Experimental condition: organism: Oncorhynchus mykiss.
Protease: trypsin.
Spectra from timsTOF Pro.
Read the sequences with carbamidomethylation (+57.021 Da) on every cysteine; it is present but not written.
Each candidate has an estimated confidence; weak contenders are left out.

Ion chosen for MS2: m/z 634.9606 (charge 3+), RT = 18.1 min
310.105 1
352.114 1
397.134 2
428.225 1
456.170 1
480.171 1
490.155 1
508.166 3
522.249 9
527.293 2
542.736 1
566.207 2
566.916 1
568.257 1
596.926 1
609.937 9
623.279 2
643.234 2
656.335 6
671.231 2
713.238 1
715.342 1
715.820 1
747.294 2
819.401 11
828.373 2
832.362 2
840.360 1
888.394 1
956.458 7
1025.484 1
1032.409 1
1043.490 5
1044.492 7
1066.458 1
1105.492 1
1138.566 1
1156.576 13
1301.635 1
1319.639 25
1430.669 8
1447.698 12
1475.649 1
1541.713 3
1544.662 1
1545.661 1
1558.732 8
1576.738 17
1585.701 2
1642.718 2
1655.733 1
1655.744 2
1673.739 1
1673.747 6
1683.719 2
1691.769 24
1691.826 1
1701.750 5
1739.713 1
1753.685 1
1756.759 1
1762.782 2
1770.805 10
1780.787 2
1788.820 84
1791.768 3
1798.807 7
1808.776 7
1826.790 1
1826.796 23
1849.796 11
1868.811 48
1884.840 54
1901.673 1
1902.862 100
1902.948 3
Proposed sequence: NPDEQYISHYEVSHGK
Posterior probability: 99%
PTMs: none
Formula: C83H119N23O29
Error: +2.9 ppm
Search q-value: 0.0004
Observed mass: 1901.860 Da
Stretches of unproven order: S13-G15
Peak assignments:
428.23	y4
527.29	y5
656.34	y6
819.40	y7
956.46	y8
1043.49	y9
522.25	y9²⁺
1156.58	y10
1319.64	y11
1447.70	y12
1576.74	y13
1691.77	y14
1788.82	y15
456.17	b4
747.29	b6
542.74	b9²⁺
1475.65	b12
1756.76	b15
1025.48	y9-H2O
1138.57	y10-H2O
1301.64	y11-H2O
1430.67	y12-NH3
715.34	y12-H2O²⁺
1558.73	y13-H2O
1673.75	y14-H2O
1770.81	y15-H2O
310.11	b3-NH3
1066.46	b9-H2O
1544.66	b13-H2O
1545.66	b13-NH3
1902.86	precursor